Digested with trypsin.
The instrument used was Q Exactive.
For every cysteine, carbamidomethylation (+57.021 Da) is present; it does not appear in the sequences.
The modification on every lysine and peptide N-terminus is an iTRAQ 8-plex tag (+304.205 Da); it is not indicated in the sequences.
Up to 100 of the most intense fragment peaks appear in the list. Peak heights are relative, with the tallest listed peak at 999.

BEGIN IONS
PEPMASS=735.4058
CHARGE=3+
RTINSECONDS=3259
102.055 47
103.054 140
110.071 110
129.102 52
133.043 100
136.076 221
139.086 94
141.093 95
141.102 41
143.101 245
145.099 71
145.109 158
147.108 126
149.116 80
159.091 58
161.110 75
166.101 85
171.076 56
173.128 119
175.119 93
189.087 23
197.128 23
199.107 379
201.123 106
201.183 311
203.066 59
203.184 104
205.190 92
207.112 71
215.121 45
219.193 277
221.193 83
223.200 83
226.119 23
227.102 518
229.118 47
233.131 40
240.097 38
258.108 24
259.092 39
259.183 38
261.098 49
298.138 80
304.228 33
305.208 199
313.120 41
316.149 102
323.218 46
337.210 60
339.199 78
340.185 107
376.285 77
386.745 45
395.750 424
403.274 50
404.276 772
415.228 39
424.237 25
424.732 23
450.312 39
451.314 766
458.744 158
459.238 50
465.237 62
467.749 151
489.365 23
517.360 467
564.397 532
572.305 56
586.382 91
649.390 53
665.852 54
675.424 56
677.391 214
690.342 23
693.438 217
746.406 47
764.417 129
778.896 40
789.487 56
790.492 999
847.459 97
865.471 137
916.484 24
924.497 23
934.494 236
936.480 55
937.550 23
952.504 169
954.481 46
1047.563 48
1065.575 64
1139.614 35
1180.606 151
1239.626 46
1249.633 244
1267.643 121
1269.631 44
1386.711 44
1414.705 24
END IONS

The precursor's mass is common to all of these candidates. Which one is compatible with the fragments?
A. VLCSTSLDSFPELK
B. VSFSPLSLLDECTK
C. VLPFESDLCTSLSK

A
b and y ions matched in the spectrum: 17 for A, 2 for B and 3 for C.

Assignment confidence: firm
Fragment matches:
102.055  immonium E
133.043  immonium C(cam)
171.076  internal ST-H2O
173.128  internal SL-CO
189.087  internal ST
199.107  internal PE-CO
201.123  internal SL
203.066  internal DS
227.102  internal PE
229.118  internal LD
298.138  internal SLD-H2O
305.208  tag ion
316.149  internal SLD
340.185  internal PEL
376.285  a1
386.745  y4-H2O^2
395.750  y4^2
404.276  b1
451.314  y1
489.365  a2
517.360  b2
564.397  y2
649.390  a3
675.424  y3-H2O
677.391  b3
693.438  y3
746.406  b4-H2O
764.417  b4
790.492  y4
847.459  b5-H2O
865.471  b5
934.494  b6-H2O
937.550  y5
952.504  b6
1047.563  b7-H2O
1065.575  b7
1139.614  y7
1180.606  b8
1249.633  b9-H2O
1267.643  b9
1386.711  a10
1414.705  b10